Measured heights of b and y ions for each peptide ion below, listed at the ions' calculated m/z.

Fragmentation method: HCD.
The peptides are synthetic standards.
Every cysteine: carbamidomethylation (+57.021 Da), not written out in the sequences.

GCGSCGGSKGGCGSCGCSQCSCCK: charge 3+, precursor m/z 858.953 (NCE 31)
• 147.113; 70 [y1]
• 218.059; 582 [b2]
• 275.081; 195 [b3]
• 307.143; 253 [y2]
• 362.113; 188 [b4]
• 467.174; 226 [y3]
• 522.144; 66 [b5]
• 554.206; 355 [y4]
• 653.709; 121 [y10 2+]
• 697.225; 100 [y11 2+]
• 714.237; 587 [y5]
• 715.239; 187 [b15 2+]
• 805.751; 69 [y13 2+]
• 842.295; 238 [y6]
• 851.313; 88 [b9]
• 908.335; 131 [b10]
• 926.820; 97 [y16 2+]
• 929.327; 638 [y7]
• 965.356; 84 [b11]
• 970.336; 148 [y17 2+]
• 998.846; 284 [y18 2+]
• 1027.357; 876 [y19 2+]
• 1089.358; 249 [y8]
• 1107.373; 586 [y20 2+]
• 1125.387; 148 [b12]
• 1146.380; 532 [y9]
• 1150.889; 290 [y21 2+]
• 1179.399; 999 [y22 2+]
• 1182.408; 93 [b13]
• 1269.441; 111 [b14]
• 1306.410; 243 [y10]
• 1393.442; 107 [y11]
• 1450.464; 107 [y12]

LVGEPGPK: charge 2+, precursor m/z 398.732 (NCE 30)
• 147.113; 130 [y1]
• 213.160; 149 [b2]
• 244.166; 164 [y2]
• 270.181; 20 [b3]
• 301.187; 54 [y3]
• 398.240; 867 [y4]
• 527.282; 19 [y5]
• 584.304; 999 [y6]
• 650.351; 15 [b7]
• 683.372; 340 [y7]

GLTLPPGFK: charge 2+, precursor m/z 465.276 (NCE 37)
• 147.113; 44 [y1]
• 171.113; 183 [b2]
• 272.160; 130 [b3]
• 273.158; 68 [y5 2+]
• 294.181; 44 [y2]
• 351.203; 75 [y3]
• 448.255; 336 [y4]
• 545.308; 999 [y5]
• 658.392; 62 [y6]
• 759.440; 49 [y7]

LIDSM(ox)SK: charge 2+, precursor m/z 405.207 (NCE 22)
• 147.113; 10 [y1]
• 227.175; 208 [b2]
• 234.145; 8 [y2]
• 292.123; 14 [y5 2+]
• 342.202; 17 [b3]
• 348.665; 22 [y6 2+]
• 381.180; 5 [y3]
• 468.212; 73 [y4]
• 583.239; 999 [y5]
• 696.323; 213 [y6]

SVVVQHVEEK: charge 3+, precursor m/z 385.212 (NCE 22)
• 147.113; 99 [y1]
• 187.108; 227 [b2]
• 276.155; 59 [y2]
• 286.176; 17 [b3]
• 375.219; 21 [b7 2+]
• 405.198; 28 [y3]
• 434.730; 220 [y7 2+]
• 484.264; 999 [y8 2+]
• 504.266; 50 [y4]
• 533.798; 41 [y9 2+]
• 641.325; 138 [y5]
• 769.384; 151 [y6]
• 868.452; 29 [y7]

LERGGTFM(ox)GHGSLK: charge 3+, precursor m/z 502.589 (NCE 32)
• 147.113; 729 [y1]
• 243.134; 58 [b2]
• 260.197; 111 [y2]
• 271.158; 298 [y5 2+]
• 299.669; 208 [y6 2+]
• 307.666; 33 [b6 2+]
• 347.229; 97 [y3]
• 373.187; 150 [y7 2+]
• 381.201; 61 [b7 2+]
• 399.235; 59 [b3]
• 404.250; 560 [y4]
• 446.721; 165 [y8 2+]
• 454.718; 40 [b8 2+]
• 497.245; 148 [y9 2+]
• 513.278; 106 [b5]
• 541.309; 331 [y5]
• 551.759; 252 [b10 2+]
• 554.266; 35 [y11 2+]
• 580.269; 476 [b11 2+]
• 598.331; 999 [y6]
• 614.326; 742 [b6]
• 623.785; 814 [b12 2+]
• 632.317; 60 [y12 2+]
• 680.327; 180 [b13 2+]
• 696.838; 181 [y13 2+]
• 745.366; 310 [y7]
• 761.394; 856 [b7]
• 892.435; 36 [y8]
• 908.429; 136 [b8]
• 965.451; 152 [b9]

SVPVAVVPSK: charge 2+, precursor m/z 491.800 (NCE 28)
• 147.113; 16 [y1]
• 187.108; 58 [b2]
• 234.145; 8 [y2]
• 284.160; 6 [b3]
• 331.198; 152 [y3]
• 350.224; 3 [y7 2+]
• 383.229; 2 [b4]
• 398.750; 999 [y8 2+]
• 430.266; 44 [y4]
• 448.284; 2 [y9 2+]
• 454.266; 2 [b5]
• 529.334; 41 [y5]
• 553.334; 1 [b6]
• 600.372; 327 [y6]
• 699.440; 84 [y7]
• 796.493; 150 [y8]

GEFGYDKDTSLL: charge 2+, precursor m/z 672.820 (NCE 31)
• 132.102; 759 [y1]
• 187.071; 783 [b2]
• 245.186; 615 [y2]
• 332.218; 25 [y3]
• 334.140; 195 [b3]
• 391.161; 200 [b4]
• 507.214; 34 [b9 2+]
• 550.730; 22 [b10 2+]
• 554.225; 125 [b5]
• 579.787; 21 [y10 2+]
• 607.272; 25 [b11 2+]
• 669.251; 115 [b6]
• 676.388; 160 [y6]
• 791.415; 376 [y7]
• 797.346; 92 [b7]
• 912.373; 264 [b8]
• 954.478; 245 [y8]
• 1011.499; 613 [y9]
• 1013.421; 225 [b9]
• 1100.453; 999 [b10]
• 1158.568; 181 [y10]
• 1213.537; 177 [b11]